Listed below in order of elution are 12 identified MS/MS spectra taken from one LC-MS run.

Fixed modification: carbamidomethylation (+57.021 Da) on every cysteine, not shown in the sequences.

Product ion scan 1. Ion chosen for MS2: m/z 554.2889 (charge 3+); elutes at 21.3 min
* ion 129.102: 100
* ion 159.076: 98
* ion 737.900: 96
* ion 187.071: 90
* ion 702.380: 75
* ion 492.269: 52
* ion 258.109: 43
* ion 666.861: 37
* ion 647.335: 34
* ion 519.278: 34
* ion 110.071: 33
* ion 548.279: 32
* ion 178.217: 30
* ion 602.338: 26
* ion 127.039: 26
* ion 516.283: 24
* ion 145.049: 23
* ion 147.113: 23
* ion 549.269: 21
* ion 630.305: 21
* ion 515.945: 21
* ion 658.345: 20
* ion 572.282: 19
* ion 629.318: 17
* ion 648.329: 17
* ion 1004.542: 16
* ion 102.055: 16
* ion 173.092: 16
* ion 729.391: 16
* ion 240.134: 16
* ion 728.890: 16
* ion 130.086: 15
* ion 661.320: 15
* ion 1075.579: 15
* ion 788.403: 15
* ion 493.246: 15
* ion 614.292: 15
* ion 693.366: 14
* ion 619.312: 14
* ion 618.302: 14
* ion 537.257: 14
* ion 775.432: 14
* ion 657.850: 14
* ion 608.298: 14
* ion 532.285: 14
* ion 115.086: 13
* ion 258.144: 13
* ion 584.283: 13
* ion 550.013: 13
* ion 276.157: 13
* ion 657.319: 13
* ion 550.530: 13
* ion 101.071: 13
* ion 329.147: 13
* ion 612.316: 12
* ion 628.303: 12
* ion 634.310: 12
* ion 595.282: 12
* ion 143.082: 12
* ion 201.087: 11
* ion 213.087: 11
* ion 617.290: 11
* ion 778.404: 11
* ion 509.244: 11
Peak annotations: {"147.113": "y1", "276.157": "y2", "519.278": "y5", "647.335": "y6", "775.432": "y7", "1004.542": "y10", "1075.579": "y11", "602.338": "y12++", "666.861": "y13++", "702.380": "y14++", "737.900": "y15++", "492.269": "y15+++", "515.945": "y16+++", "187.071": "b2", "258.109": "b3", "329.147": "b4", "657.319": "b7", "129.102": "y1-H2O", "130.086": "y1-NH3", "258.144": "y2-H2O", "629.318": "y6-H2O", "630.305": "y6-NH3", "657.850": "y13-H2O++", "658.345": "y13-NH3++", "728.890": "y15-H2O++", "729.391": "y15-NH3++", "159.076": "a2", "548.279": "p-H2O+++", "115.086": "AA-CO internal", "143.082": "AA internal", "173.092": "TA internal", "201.087": "AE internal", "101.071": "immonium Q", "102.055": "immonium E", "516.283": "y16+++ iso1"}
Call: DAAAEKAGTAKQATAEK (0.99)

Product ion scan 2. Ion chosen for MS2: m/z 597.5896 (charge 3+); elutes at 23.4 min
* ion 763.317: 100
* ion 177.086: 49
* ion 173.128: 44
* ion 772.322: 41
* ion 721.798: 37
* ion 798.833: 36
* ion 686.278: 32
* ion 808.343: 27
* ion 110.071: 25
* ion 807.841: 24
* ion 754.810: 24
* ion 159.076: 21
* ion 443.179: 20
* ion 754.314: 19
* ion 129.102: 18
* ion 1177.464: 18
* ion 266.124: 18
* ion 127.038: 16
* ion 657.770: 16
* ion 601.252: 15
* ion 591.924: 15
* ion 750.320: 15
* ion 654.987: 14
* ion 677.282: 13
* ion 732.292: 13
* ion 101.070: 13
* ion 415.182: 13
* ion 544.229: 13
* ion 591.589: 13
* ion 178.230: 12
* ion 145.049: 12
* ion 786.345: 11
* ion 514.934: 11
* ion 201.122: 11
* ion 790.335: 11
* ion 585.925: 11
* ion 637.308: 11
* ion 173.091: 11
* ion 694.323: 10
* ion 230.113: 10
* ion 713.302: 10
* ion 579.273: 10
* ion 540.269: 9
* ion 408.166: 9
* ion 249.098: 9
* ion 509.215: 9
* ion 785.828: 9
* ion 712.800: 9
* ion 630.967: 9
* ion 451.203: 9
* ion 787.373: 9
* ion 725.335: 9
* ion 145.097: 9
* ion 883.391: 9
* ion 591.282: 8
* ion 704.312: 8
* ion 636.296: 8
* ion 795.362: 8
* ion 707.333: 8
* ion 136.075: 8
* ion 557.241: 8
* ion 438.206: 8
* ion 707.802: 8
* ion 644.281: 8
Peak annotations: {"177.086": "y2", "451.203": "y10++", "249.098": "b2", "443.179": "b4", "544.229": "b5", "601.252": "b6", "732.292": "b7", "1177.464": "b12", "657.770": "b13++", "686.278": "b14++", "721.798": "b15++", "772.322": "b16++", "807.841": "b17++", "159.076": "y2-H2O", "230.113": "y3-H2O", "725.335": "y8-H2O", "883.391": "y10-H2O", "145.049": "b3-NH3++", "408.166": "b8-H2O++", "677.282": "b14-H2O++", "712.800": "b15-H2O++", "763.317": "b16-H2O++", "798.833": "b17-H2O++", "415.182": "a4", "591.589": "p-H2O+++", "591.924": "p-NH3+++", "145.097": "AT-CO internal", "173.091": "AT internal", "266.124": "HGA internal", "101.070": "immonium Q", "110.071": "immonium H", "713.302": "b15-H2O++ iso1", "808.343": "b17++ iso1"}
Call: [Gln->pyro-Glu]-QHGHTGMTGTGEHGATATG (0.99)

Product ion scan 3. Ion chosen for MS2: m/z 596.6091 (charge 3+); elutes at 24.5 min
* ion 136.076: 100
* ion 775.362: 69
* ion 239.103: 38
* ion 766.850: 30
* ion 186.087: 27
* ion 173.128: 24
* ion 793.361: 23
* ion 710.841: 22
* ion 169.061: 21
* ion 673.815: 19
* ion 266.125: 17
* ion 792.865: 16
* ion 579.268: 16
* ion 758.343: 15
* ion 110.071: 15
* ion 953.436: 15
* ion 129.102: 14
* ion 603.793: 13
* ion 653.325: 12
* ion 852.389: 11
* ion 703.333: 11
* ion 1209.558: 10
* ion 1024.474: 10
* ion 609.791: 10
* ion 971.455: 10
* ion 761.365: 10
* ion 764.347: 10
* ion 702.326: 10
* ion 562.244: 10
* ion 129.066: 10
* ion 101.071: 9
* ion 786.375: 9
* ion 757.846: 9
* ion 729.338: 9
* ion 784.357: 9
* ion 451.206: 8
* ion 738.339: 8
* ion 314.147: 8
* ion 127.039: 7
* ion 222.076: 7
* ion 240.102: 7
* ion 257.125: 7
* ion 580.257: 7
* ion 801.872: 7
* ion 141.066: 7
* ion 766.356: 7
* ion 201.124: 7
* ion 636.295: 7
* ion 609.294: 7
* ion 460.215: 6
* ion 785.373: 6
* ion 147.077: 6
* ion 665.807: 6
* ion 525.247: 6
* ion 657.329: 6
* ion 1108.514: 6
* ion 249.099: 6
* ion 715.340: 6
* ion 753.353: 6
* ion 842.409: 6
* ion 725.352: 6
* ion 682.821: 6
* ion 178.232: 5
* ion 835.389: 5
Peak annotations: {"239.103": "y2", "738.339": "y6", "852.389": "y7", "953.436": "y8", "1024.474": "y9", "1209.558": "y11", "673.815": "y12++", "801.872": "y14++", "186.087": "b2", "314.147": "b3", "579.268": "b5", "636.295": "b6", "764.347": "b7", "835.389": "b8", "603.793": "b11++", "653.325": "b12++", "710.841": "b13++", "775.362": "b14++", "792.865": "y14-H2O++", "793.361": "y14-NH3++", "169.061": "b2-NH3", "562.244": "b5-NH3", "702.326": "b13-NH3++", "766.356": "b14-H2O++", "766.850": "b14-NH3++", "257.125": "QQ internal", "266.125": "QH internal", "451.206": "QQHG internal", "101.071": "immonium Q", "110.071": "immonium H", "136.076": "immonium Y"}
Call: GQQQHGQATNRVDEYG (0.99)

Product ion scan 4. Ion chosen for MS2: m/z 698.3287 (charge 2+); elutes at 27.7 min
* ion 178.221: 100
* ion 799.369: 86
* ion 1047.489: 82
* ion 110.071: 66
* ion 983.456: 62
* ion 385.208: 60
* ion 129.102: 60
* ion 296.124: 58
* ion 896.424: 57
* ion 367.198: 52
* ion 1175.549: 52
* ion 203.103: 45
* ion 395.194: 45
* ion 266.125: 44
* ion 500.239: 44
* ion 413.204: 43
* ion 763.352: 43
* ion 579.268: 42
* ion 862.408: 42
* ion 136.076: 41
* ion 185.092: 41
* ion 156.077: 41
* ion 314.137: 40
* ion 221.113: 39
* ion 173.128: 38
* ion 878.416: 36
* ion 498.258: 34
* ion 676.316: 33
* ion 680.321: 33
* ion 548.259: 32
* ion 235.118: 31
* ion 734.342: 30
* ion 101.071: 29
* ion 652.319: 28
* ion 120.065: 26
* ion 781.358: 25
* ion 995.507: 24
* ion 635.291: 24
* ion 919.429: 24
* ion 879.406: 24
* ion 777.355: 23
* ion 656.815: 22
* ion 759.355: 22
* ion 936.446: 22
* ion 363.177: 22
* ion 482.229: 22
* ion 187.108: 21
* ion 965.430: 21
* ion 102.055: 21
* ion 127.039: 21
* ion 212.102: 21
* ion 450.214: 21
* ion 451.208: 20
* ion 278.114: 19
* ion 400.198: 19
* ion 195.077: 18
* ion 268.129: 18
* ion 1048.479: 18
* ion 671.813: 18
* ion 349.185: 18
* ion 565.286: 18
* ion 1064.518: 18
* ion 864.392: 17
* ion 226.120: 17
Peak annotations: {"120.065": "y1", "221.113": "y2", "799.369": "y7", "896.424": "y8", "983.456": "y9", "314.137": "b3", "413.204": "b4", "500.239": "b5", "734.342": "b7", "862.408": "b8", "919.429": "b9", "1047.489": "b10", "1175.549": "b11", "102.055": "y1-H2O", "203.103": "y2-H2O", "781.358": "y7-H2O", "878.416": "y8-H2O", "879.406": "y8-NH3", "1064.518": "y10-H2O", "195.077": "b2-H2O", "296.124": "b3-H2O", "395.194": "b4-H2O", "482.229": "b5-H2O", "451.208": "b9-H2O++", "185.092": "a2", "385.208": "a4", "187.108": "VS internal", "235.118": "PH internal", "266.125": "HQ internal", "363.177": "PHQ internal", "450.214": "SPHQ internal", "548.259": "PHQGQ internal", "676.316": "PHQGQQ internal", "101.071": "immonium Q", "110.071": "immonium H"}
Call: [Gln->pyro-Glu]-QTTVSPHQGQQTT (0.99)

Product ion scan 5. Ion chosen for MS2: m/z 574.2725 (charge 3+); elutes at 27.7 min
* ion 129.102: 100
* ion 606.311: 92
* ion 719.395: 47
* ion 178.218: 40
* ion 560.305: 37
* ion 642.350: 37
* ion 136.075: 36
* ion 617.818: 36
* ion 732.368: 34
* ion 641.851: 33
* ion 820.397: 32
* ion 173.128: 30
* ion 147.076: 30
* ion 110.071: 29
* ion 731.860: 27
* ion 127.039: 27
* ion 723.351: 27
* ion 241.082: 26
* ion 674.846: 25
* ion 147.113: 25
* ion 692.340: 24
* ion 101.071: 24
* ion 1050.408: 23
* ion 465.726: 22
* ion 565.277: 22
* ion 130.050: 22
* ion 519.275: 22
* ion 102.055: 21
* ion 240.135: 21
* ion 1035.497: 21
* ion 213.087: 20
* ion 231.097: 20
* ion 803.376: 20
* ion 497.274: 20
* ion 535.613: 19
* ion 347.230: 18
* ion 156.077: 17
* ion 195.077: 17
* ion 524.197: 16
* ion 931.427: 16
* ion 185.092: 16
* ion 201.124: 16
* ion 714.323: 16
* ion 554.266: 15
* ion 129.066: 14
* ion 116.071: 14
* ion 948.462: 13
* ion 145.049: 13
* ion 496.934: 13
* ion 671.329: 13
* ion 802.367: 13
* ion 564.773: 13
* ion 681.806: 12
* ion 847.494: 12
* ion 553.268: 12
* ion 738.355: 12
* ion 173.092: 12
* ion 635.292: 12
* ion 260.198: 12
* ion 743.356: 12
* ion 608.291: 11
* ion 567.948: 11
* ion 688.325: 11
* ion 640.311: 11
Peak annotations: {"147.113": "y1", "260.198": "y2", "347.230": "y3", "519.275": "y5", "606.311": "y6", "719.395": "y7", "847.494": "y8", "560.305": "y11++", "617.818": "y12++", "674.846": "y13++", "731.860": "y14++", "129.102": "y1-H2O", "723.351": "y14-NH3++", "241.082": "b2-H2O", "102.055": "a1", "231.097": "a2", "101.071": "immonium Q", "732.368": "y14++ iso1"}
Call: EENNDGSQKISGDSLK (0.99)

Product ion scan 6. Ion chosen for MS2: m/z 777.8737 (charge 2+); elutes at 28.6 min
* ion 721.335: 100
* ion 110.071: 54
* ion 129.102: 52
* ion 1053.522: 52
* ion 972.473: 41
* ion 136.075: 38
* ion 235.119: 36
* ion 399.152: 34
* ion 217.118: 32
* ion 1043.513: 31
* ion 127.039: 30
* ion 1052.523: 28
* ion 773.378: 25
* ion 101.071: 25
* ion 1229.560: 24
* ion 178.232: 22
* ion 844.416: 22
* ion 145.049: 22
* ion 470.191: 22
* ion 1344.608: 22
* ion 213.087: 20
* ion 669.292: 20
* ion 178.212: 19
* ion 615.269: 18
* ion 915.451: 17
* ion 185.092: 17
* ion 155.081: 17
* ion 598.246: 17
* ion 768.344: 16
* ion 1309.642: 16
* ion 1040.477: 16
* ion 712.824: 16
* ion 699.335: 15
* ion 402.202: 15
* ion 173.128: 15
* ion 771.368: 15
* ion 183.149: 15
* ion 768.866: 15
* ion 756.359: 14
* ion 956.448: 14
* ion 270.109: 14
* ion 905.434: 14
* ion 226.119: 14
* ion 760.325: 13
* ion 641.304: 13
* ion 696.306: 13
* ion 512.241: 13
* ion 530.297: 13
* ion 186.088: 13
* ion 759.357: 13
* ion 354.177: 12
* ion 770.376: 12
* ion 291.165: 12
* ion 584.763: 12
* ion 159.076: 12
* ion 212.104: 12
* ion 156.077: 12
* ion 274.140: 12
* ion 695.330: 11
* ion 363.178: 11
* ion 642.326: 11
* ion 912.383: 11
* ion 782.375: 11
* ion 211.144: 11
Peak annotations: {"217.118": "y2", "274.140": "y3", "402.202": "y4", "530.297": "y5", "773.378": "y8", "844.416": "y9", "915.451": "y10", "972.473": "y11", "1043.513": "y12", "1229.560": "y14", "1344.608": "y15", "721.335": "y16++", "211.144": "b2", "512.241": "b5", "782.375": "b9", "641.304": "b14++", "699.335": "y7-NH3", "756.359": "y8-NH3", "712.824": "y16-NH3++", "183.149": "a2", "768.866": "p-H2O++", "186.088": "AGG internal", "270.109": "PDG internal", "399.152": "PDGE internal", "470.191": "PDGEA internal", "101.071": "immonium Q"}
Call: IPDGEAGAAGGEKQGPT (0.99)

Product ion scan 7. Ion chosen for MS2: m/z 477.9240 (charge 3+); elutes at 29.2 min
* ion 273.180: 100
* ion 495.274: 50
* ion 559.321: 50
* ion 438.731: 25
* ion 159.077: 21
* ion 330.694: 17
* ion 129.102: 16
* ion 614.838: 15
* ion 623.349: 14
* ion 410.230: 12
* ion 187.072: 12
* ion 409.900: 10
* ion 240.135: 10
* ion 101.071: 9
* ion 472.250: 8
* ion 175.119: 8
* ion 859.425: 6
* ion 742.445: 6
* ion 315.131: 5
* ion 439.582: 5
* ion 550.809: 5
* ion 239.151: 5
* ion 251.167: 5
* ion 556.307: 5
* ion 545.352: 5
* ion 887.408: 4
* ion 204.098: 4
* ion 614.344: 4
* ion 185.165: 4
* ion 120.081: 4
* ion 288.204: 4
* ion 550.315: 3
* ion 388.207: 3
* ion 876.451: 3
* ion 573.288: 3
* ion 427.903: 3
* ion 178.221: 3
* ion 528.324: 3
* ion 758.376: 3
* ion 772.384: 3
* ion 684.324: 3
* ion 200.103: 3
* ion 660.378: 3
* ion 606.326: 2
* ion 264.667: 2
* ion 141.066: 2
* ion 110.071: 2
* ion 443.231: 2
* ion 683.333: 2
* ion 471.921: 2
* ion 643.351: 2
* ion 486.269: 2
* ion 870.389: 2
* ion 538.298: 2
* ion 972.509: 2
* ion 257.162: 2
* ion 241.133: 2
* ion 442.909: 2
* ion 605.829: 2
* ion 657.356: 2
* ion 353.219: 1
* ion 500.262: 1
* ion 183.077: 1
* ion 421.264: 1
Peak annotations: {"175.119": "y1", "288.204": "y2", "545.352": "y4", "273.180": "y4++", "660.378": "y5", "330.694": "y5++", "388.207": "y6++", "876.451": "y7", "438.731": "y7++", "495.274": "y8++", "559.321": "y9++", "623.349": "y10++", "439.582": "y11+++", "187.072": "b2", "315.131": "b3", "556.307": "b5", "657.356": "b6", "772.384": "b7", "887.408": "b8", "528.324": "y4-NH3", "264.667": "y4-NH3++", "643.351": "y5-NH3", "758.376": "y6-NH3", "859.425": "y7-NH3", "972.509": "y8-NH3", "486.269": "y8-H2O++", "550.315": "y9-H2O++", "550.809": "y9-NH3++", "614.344": "y10-H2O++", "614.838": "y10-NH3++", "538.298": "b5-H2O", "870.389": "b8-NH3", "159.077": "a2", "471.921": "p-H2O+++", "472.250": "p-NH3+++", "200.103": "AQ internal", "257.162": "QK internal", "101.071": "immonium Q"}
Call: DAQKITDDTRIR (0.99)

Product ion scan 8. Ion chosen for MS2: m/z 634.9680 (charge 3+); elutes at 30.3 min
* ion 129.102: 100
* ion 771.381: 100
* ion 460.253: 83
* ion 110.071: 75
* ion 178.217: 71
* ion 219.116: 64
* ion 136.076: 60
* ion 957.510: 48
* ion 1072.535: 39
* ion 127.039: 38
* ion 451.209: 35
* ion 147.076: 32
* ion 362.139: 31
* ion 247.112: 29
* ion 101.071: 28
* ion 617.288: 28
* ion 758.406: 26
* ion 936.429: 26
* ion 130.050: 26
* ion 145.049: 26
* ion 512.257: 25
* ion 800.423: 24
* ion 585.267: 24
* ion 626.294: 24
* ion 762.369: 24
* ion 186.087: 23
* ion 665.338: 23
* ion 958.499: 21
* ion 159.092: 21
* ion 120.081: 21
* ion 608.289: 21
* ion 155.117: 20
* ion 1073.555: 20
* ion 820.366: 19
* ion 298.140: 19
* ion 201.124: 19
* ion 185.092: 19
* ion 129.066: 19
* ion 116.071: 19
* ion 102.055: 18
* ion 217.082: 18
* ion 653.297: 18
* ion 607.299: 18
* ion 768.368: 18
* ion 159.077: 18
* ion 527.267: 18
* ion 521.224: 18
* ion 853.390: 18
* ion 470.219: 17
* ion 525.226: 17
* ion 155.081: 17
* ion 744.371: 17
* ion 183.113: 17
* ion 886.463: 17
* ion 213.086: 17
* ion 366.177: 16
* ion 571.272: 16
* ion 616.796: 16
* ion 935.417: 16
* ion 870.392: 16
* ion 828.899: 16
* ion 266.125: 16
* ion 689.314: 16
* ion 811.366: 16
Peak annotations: {"460.253": "y4", "758.406": "y7", "886.463": "y8", "957.510": "y9", "1072.535": "y10", "665.338": "y12++", "771.381": "y14++", "828.899": "y15++", "247.112": "b2", "362.139": "b3", "102.055": "y1-H2O", "762.369": "y14-H2O++", "820.366": "y15-NH3++", "183.113": "b2-CH4SO", "298.140": "b3-CH4SO", "219.116": "a2", "101.071": "immonium Q"}
Call: M[Oxidation]VDPDEKDAQGQLPSRT (0.99)

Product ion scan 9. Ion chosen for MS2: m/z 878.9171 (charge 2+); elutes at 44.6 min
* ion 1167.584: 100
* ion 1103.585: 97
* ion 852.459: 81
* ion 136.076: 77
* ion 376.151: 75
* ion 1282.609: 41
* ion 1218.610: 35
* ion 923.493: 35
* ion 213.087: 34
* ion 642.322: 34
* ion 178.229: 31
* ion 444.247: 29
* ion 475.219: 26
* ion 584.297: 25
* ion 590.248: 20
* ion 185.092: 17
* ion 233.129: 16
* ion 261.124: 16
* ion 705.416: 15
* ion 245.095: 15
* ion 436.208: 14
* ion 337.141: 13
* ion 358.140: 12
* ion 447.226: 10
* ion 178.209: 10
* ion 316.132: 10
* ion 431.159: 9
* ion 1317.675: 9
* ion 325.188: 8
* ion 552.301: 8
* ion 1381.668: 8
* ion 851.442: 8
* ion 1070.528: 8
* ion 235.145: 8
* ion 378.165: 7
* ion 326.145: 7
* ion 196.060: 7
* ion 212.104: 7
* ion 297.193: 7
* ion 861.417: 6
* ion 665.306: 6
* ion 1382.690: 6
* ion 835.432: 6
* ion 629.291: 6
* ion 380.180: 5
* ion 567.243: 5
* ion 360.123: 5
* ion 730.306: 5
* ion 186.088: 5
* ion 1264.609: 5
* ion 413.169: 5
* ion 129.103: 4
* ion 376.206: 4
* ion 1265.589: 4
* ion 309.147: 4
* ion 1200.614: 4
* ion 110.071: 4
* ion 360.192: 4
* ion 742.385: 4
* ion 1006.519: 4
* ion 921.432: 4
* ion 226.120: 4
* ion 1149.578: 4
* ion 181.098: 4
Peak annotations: {"642.322": "y6", "852.459": "y8", "923.493": "y9", "1070.528": "y10", "1167.584": "y11", "584.297": "y11++", "1282.609": "y12", "1381.668": "y13", "213.087": "b2", "376.151": "b3", "475.219": "b4", "590.248": "b5", "835.432": "y8-NH3", "1103.585": "y11-CH4SO", "1149.578": "y11-H2O", "1218.610": "y12-CH4SO", "1264.609": "y12-H2O", "1265.589": "y12-NH3", "1317.675": "y13-CH4SO", "358.140": "b3-H2O", "185.092": "a2", "447.226": "a4", "233.129": "PY-CO internal", "245.095": "PM[Oxidation] internal", "261.124": "PY internal", "316.132": "PM[Oxidation]A internal", "360.123": "DPM[Oxidation] internal", "360.192": "PYV internal", "378.165": "YVD internal", "431.159": "DPM[Oxidation]A internal", "136.076": "immonium Y"}
Call: DPYVDPM[Oxidation]APLPRSGPE (0.99)

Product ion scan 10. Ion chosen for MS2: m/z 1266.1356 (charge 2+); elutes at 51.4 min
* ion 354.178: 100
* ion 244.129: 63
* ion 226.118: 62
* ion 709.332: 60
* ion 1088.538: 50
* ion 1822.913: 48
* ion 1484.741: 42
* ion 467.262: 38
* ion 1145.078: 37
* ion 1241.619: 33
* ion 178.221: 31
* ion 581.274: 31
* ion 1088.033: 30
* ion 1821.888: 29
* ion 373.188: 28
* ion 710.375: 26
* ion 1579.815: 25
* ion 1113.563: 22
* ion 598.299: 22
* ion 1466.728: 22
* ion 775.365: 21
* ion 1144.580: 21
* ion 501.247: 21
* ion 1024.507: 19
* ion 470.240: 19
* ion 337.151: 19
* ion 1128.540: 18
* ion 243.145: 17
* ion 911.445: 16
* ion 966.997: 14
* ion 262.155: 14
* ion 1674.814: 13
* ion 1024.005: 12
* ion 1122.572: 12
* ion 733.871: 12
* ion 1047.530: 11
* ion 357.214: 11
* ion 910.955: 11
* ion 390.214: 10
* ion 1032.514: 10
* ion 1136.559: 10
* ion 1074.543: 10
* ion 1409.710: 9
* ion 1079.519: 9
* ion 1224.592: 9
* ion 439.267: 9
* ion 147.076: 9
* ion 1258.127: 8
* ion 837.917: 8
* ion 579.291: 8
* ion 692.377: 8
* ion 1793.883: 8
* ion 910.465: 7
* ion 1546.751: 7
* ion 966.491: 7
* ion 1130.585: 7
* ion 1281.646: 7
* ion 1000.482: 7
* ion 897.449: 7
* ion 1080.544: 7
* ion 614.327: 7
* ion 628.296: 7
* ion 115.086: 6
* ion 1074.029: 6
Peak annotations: {"147.076": "y1", "244.129": "y2", "357.214": "y3", "710.375": "y6", "1122.572": "y9", "1484.741": "y12", "581.274": "b5", "709.332": "b6", "1047.530": "b9", "1144.580": "b10", "1281.646": "b11", "1409.710": "b12", "1546.751": "b13", "1674.814": "b14", "837.917": "b14++", "1821.888": "b15", "911.445": "b15++", "1024.005": "b17++", "1088.033": "b18++", "226.118": "y2-H2O", "467.262": "y4-H2O", "1079.519": "b18-NH3++", "1793.883": "a15", "354.178": "PQQ internal", "373.188": "FPQ internal", "470.240": "PFPQ internal", "501.247": "FPQQ internal", "579.291": "PQQPQ internal", "598.299": "PFPQQ internal", "628.296": "PHQHQ internal", "692.377": "PQQPQL internal", "775.365": "PHQHQF internal", "1024.507": "b17++ iso1", "1088.538": "b18++ iso1"}
Call: [Gln->pyro-Glu]-QPFPQQPQLPHQHQFPQQLPQ (0.99)

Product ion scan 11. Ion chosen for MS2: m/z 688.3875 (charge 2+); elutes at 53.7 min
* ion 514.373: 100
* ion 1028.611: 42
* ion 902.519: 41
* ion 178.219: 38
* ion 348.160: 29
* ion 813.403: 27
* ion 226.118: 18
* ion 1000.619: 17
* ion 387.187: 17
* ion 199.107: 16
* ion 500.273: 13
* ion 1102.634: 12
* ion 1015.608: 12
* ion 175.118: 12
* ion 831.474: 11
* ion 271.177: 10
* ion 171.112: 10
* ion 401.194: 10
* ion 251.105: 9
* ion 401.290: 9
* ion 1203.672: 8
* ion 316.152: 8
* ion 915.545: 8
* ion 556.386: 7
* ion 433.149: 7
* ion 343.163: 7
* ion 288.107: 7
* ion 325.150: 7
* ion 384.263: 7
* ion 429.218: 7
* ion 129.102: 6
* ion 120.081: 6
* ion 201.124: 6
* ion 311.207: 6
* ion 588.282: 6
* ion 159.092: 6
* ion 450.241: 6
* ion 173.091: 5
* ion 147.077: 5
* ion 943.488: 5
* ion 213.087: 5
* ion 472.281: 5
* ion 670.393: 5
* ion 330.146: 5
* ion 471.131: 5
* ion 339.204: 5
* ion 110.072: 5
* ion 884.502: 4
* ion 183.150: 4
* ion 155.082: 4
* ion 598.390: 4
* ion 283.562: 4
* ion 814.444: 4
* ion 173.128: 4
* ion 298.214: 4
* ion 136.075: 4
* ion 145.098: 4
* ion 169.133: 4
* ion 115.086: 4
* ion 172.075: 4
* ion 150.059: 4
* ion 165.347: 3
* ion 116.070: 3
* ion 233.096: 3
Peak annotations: {"150.059": "y1", "251.105": "y2", "348.160": "y3", "831.474": "y7", "902.519": "y8", "1015.608": "y9", "1102.634": "y10", "1203.672": "y11", "173.091": "b2", "1028.611": "b10", "233.096": "y2-H2O", "330.146": "y3-H2O", "814.444": "y7-NH3", "884.502": "y8-H2O", "155.082": "b2-H2O", "343.163": "b4-H2O", "145.098": "a2", "1000.619": "a10", "298.214": "IAL internal"}
Call: ATTSIALRTLPTM (0.99)

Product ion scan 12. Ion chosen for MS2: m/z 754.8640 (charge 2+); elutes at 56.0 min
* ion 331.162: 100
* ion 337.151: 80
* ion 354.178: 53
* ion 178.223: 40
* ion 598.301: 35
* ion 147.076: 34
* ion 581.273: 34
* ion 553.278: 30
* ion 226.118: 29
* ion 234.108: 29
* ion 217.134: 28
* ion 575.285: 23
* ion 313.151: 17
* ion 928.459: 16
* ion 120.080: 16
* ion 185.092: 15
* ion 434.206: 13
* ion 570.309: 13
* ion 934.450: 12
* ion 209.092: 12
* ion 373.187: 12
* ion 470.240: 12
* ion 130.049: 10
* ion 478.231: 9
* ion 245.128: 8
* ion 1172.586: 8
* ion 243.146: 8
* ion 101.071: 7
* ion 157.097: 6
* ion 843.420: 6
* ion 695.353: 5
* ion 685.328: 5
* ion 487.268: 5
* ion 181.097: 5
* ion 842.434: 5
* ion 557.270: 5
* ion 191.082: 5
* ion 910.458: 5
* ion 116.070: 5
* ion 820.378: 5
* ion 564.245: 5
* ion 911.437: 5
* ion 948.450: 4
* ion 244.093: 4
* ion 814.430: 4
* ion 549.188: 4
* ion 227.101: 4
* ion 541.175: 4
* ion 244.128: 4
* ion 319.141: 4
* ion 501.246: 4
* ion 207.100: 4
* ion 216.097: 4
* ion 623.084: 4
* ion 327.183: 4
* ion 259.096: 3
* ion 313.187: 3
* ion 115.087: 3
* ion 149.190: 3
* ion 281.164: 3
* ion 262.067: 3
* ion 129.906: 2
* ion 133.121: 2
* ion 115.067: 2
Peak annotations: {"147.076": "y1", "234.108": "y2", "331.162": "y3", "478.231": "y4", "575.285": "y5", "928.459": "y8", "1172.586": "y10", "209.092": "b2", "337.151": "b3", "434.206": "b4", "581.273": "b5", "934.450": "b8", "130.049": "y1-NH3", "216.097": "y2-H2O", "313.151": "y3-H2O", "557.270": "y5-H2O", "685.328": "y6-H2O", "910.458": "y8-H2O", "911.437": "y8-NH3", "191.082": "b2-H2O", "319.141": "b3-H2O", "564.245": "b5-NH3", "181.097": "a2", "553.278": "a5", "157.097": "PS-CO internal", "185.092": "PS internal", "217.134": "PF-CO internal", "226.118": "PQ internal", "245.128": "PF internal", "354.178": "PQQ internal", "373.187": "QPF internal", "470.240": "PQPF internal", "501.246": "FPQQ internal", "598.301": "PFPQQ internal", "695.353": "PQPFPQ internal", "101.071": "immonium Q", "120.080": "immonium F"}
Call: [Gln->pyro-Glu]-QPQPFPQQPFPSQ (0.99)

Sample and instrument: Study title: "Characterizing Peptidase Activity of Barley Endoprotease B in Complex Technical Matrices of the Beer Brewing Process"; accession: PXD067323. Species in the dataset: Hordeum vulgare subsp. vulgare and Komagataella phaffii. The study characterises the cleavage specificity of recombinant barley endoprotease B, secreted by Komagataella phaffii, in four brewing matrices (raw barley, malt, wort and beer). Matrix extracts were incubated in triplicate with the enzyme or with water as a reference. Released peptides were analysed by peptidomics to derive cleavage motifs and gluten peptide hydrolysis. Prep note: protease digestion skipped. How were the spectra acquired? On Orbitrap Fusion Lumos, using HCD.